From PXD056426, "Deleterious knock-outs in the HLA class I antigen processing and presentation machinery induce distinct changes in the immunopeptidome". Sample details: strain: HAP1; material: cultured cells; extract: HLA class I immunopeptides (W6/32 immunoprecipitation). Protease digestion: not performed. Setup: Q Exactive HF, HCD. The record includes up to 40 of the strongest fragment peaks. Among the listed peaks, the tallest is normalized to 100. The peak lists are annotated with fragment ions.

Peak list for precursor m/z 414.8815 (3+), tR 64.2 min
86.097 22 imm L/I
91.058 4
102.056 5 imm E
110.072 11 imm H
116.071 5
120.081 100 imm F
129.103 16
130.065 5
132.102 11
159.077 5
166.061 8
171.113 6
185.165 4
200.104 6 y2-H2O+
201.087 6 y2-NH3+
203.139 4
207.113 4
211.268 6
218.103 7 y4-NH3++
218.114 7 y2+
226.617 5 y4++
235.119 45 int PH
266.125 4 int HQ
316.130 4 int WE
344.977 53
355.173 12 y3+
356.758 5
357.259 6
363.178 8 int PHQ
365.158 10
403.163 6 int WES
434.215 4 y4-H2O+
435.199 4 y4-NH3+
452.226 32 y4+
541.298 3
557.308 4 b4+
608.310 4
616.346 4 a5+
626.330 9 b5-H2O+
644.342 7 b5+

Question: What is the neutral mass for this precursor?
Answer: (m/z − 1.00728) × 3 = 1241.623 Da.

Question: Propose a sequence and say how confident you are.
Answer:
1. KIWESFPHQA, almost certain

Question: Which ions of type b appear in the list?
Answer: b4 and b5.

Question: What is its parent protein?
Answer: DIS3-like exonuclease 1 (DIS3L, Q8TF46), residues 695 to 704.

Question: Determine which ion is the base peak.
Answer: At m/z 120.081 the ion is imm F, which denotes the immonium ion of phenylalanine.

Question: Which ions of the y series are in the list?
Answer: y2, y3 and y4.